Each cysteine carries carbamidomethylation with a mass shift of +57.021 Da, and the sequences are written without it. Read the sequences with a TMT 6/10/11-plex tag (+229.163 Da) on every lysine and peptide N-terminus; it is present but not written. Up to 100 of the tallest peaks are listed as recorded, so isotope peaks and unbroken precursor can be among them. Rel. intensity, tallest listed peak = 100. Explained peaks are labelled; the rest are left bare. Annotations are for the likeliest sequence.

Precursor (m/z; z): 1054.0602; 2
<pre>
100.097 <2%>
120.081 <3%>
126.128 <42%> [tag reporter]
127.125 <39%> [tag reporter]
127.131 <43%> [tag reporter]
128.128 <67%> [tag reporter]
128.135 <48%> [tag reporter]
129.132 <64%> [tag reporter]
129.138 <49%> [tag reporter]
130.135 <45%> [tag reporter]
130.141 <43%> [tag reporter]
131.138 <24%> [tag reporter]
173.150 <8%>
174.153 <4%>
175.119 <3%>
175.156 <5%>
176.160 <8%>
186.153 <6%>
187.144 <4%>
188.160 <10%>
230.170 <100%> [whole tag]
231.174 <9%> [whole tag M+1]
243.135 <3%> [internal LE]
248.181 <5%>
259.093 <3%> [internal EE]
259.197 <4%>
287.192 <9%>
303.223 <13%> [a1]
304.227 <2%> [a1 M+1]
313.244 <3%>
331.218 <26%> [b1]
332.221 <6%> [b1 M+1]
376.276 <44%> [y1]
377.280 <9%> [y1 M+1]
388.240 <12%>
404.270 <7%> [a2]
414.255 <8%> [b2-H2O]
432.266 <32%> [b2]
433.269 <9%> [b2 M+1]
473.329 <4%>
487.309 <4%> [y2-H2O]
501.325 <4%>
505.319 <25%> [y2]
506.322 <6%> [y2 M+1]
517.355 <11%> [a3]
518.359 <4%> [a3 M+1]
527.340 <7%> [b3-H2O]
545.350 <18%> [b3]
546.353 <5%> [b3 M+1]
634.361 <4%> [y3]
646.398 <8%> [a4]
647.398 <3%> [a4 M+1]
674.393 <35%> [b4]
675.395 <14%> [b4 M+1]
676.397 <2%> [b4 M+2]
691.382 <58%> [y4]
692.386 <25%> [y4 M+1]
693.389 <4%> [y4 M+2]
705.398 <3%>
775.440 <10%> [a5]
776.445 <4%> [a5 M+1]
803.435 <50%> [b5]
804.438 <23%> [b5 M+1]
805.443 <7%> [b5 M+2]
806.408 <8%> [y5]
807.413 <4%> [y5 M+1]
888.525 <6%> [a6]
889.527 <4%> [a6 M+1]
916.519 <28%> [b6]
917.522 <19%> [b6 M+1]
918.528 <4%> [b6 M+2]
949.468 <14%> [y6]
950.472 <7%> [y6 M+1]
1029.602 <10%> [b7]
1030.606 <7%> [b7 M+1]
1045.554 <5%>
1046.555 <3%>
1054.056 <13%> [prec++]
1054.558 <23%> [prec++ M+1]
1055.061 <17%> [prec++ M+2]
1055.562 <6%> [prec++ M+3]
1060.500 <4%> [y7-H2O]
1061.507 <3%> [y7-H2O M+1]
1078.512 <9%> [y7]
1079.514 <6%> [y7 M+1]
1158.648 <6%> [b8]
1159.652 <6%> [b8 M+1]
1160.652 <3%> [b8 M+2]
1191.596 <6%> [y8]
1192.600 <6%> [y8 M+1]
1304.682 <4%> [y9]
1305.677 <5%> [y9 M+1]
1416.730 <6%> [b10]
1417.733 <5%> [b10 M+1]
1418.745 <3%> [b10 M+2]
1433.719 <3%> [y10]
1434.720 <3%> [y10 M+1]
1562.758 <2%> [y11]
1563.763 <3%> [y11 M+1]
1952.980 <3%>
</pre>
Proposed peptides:
* TTLEELLEE(+14.02)DGEEK - probable
Modifications: methylation on E9
Chemical formula: C85[13C]8H153N17[15N]2O35
Calculated monoisotopic mass: 2106.0986 Da
Error: +3.5 ppm
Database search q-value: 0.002
Protein match: Titin (Ttn, A2ASS6)
Protein positions: 1267-1280
Organism: Mus musculus
Measured neutral mass: 2106.106 Da
Residues the ladder does not order: none

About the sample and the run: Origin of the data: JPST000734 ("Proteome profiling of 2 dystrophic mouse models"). Sample source (organism): Mus musculus. Muscle cryosections lysed in SDS, filter-aided digestion with trypsin, TMT10plex labelling, IPG-IEF pH 3.7-4.9 peptide fractionation; nanoLC C18 with DMSO/formic acid gradient, Q Exactive data-dependent top-5 HCD. Recorded for this sample: strain: C57BL/6 background; material: tibialis anterior muscle; health: mixed: healthy and Duchenne muscular dystrophy models; multiplexed genotypes: wild type, mdx, mdx52 (3 mice each); fraction: IEF fraction 11. The protease used was trypsin. How were the spectra acquired? On Q Exactive, using HCD.